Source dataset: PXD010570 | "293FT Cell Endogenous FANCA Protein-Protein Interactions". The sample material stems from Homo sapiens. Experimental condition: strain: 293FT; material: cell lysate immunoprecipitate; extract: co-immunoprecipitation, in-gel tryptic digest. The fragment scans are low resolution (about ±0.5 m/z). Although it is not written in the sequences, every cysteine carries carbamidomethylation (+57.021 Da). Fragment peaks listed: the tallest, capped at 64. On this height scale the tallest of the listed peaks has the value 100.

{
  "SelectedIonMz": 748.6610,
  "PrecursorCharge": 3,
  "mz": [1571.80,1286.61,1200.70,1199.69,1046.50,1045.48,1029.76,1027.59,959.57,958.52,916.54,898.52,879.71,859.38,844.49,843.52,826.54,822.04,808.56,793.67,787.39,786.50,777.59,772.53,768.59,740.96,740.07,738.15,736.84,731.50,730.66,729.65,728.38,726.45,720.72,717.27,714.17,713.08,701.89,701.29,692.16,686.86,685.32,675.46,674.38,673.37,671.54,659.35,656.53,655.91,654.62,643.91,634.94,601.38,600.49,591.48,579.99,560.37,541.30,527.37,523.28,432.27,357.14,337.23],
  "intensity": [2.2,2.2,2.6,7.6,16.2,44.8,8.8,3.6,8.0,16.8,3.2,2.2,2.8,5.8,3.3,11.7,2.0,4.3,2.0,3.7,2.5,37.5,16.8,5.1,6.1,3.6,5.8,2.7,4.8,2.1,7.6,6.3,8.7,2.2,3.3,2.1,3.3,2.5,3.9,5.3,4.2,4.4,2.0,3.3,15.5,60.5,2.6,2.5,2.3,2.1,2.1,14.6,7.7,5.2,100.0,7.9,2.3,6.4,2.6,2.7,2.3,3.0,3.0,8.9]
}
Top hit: none found